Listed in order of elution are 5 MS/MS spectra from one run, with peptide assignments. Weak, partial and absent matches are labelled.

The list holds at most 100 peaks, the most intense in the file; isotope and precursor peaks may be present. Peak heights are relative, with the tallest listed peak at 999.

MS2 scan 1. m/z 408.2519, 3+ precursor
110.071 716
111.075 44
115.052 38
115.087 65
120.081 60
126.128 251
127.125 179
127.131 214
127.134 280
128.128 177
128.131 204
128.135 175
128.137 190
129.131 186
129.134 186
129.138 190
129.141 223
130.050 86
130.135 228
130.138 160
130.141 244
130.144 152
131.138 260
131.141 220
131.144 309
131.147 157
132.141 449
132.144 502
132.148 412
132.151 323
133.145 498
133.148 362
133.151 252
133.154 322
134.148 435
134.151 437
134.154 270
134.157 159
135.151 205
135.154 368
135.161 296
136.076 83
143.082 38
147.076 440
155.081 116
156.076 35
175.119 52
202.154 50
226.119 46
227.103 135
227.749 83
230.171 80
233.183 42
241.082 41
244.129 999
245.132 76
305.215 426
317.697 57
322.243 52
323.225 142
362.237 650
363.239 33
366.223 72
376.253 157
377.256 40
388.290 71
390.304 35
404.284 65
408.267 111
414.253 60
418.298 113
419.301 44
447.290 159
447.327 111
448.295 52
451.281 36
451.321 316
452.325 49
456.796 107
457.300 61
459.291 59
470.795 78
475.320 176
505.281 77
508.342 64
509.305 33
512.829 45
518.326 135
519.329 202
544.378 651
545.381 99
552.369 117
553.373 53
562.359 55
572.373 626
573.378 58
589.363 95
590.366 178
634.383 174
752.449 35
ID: none found

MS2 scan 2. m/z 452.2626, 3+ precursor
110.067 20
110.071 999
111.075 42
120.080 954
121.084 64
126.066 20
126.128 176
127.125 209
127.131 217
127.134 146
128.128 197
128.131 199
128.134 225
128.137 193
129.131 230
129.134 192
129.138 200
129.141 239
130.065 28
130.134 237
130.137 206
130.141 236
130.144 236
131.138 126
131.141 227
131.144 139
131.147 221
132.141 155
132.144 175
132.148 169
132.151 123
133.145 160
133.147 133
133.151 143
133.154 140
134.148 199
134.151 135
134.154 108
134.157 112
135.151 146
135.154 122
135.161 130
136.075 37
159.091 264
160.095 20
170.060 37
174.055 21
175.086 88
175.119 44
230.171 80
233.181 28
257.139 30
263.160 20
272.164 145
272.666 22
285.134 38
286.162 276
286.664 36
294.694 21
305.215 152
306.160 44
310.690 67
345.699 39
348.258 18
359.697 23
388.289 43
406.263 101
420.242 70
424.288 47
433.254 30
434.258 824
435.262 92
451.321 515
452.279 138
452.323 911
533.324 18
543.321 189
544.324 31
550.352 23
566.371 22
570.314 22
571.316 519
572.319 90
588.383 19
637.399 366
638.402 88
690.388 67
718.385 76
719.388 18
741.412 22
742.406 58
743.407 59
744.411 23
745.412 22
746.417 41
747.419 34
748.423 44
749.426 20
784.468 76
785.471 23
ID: unidentified

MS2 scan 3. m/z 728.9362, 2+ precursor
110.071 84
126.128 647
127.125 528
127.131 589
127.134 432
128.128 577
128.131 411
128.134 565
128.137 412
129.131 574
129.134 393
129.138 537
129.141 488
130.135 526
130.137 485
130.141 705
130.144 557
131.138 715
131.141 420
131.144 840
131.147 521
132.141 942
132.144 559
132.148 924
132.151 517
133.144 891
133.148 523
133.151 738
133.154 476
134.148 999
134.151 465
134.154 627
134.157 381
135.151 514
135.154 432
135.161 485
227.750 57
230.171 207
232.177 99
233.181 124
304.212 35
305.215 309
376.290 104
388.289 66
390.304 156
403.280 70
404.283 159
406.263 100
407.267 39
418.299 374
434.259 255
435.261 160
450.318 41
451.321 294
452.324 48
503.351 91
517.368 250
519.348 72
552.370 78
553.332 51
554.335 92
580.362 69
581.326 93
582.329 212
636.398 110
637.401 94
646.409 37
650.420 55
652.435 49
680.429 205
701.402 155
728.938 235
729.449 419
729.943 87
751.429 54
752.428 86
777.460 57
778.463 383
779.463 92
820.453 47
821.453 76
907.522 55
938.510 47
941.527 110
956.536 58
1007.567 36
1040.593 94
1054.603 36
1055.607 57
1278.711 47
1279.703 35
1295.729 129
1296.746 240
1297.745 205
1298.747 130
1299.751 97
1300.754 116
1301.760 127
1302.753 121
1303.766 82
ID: unknown

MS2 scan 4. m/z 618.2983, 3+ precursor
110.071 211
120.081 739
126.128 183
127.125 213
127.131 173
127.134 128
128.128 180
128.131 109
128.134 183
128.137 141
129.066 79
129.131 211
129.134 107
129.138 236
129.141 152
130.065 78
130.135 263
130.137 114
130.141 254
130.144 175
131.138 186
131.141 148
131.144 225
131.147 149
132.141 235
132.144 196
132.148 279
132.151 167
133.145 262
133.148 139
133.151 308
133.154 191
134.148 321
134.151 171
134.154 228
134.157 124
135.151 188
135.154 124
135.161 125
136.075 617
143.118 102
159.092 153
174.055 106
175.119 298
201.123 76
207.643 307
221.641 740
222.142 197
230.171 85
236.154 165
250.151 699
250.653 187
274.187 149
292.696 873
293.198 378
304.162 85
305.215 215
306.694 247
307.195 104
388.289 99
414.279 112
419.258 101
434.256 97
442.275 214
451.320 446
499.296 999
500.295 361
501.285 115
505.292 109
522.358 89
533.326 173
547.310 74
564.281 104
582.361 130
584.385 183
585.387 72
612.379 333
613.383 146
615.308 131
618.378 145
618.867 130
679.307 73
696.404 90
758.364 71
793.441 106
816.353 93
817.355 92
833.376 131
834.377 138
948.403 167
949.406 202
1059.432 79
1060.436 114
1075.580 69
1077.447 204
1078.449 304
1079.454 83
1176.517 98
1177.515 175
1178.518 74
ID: no peptide assigned

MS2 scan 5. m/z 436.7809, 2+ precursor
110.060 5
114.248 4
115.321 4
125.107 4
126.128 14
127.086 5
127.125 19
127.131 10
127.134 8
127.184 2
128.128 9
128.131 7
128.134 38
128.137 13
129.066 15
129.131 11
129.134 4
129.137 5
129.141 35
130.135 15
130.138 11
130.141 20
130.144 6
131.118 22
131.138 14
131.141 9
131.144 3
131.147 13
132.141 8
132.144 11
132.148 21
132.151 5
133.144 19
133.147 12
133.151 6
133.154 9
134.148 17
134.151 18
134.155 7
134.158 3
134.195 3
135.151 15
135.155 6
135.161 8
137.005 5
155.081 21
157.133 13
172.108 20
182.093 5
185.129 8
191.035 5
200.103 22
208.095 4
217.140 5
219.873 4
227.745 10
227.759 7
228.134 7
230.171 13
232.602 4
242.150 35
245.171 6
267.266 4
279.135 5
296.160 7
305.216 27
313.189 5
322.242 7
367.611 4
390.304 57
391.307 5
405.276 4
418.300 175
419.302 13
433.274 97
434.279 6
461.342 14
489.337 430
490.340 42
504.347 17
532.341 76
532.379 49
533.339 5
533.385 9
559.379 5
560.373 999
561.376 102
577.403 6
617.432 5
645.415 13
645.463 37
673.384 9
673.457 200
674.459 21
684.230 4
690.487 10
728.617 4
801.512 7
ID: none found

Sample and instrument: The sample comes from Homo sapiens. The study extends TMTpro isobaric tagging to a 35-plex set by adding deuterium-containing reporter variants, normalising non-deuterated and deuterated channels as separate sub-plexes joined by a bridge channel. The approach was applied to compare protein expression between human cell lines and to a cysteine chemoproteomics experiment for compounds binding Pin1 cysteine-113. The sample: material: cells. The digest was prepared with trypsin. Precursor fragmentation: HCD.